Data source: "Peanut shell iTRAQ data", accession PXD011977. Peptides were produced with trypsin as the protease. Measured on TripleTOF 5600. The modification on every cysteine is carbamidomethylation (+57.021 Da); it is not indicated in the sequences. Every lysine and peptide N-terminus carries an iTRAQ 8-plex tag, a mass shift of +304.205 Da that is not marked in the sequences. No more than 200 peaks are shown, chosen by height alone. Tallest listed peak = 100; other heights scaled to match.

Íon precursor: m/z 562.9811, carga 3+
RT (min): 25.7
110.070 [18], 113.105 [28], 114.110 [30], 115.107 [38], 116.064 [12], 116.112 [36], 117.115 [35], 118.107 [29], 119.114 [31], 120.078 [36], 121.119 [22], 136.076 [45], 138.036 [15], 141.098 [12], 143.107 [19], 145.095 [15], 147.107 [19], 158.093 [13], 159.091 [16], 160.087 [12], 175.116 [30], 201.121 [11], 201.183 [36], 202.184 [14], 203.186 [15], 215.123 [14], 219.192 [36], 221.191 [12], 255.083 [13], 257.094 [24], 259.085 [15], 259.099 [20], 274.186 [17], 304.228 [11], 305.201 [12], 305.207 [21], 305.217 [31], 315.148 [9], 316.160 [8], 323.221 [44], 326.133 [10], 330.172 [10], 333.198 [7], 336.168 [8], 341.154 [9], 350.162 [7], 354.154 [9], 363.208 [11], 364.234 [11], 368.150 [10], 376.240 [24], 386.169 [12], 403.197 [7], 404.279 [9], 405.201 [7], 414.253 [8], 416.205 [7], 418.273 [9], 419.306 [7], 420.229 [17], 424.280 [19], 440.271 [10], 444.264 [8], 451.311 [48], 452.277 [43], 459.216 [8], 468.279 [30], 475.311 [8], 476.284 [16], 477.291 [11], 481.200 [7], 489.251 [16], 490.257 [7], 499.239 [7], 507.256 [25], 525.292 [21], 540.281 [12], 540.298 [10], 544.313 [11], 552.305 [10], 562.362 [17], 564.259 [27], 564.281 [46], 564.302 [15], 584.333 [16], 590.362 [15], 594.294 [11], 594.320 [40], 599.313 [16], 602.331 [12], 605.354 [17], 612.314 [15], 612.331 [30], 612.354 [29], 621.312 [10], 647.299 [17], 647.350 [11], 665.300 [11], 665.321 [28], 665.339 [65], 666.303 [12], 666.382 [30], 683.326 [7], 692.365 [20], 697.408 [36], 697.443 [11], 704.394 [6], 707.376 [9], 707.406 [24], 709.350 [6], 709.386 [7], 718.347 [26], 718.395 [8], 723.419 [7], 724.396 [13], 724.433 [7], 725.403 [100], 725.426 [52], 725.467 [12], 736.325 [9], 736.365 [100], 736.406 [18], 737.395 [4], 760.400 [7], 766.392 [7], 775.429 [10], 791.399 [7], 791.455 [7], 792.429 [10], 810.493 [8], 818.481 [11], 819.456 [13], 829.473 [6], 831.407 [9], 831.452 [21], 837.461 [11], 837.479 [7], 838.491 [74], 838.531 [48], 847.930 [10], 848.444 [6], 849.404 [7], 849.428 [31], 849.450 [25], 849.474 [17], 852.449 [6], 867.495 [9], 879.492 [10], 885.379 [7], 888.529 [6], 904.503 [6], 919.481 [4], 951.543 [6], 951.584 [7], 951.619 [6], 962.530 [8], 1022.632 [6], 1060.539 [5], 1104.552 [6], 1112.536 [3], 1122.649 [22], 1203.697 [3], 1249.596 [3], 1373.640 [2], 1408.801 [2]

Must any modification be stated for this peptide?
Nope.

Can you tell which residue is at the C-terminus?
Arginine, R.

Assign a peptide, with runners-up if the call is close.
{"YGSLIIATGSSASR": "99%"}

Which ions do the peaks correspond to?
{"113.105": "reporter ion", "114.110": "reporter ion", "115.107": "reporter ion", "116.112": "reporter ion", "117.115": "reporter ion", "118.107": "reporter ion", "119.114": "reporter ion", "121.119": "reporter ion", "136.076": "immonium Y", "158.093": "y1-NH3", "175.116": "y1", "316.160": "y3-NH3", "403.197": "y4-NH3", "468.279": "b1", "489.251": "y5-H2O", "490.257": "y5-H2O iso1", "507.256": "y5", "525.292": "b2", "584.333": "a3", "594.320": "b3-H2O", "612.331": "b3", "647.299": "y7-H2O", "665.321": "y7", "707.406": "b4-H2O", "718.347": "y8-H2O", "725.403": "b4", "736.365": "y8", "838.491": "b5", "849.450": "y9", "951.584": "b6", "962.530": "y10", "1022.632": "b7"}

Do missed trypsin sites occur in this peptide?
Zero missed sites.

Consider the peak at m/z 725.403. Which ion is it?
Identity of m/z 725.403: b4 - the first 4 residues (YGSL), charge 1+.

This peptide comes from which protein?
monodehydroascorbate reductase (NADH) (Ahy_B03g064228, A0A444ZZ66), residues 172 to 185 (shared; other genes: 1).

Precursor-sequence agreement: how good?
-2.4 ppm, based on a calculated m/z of 562.9824.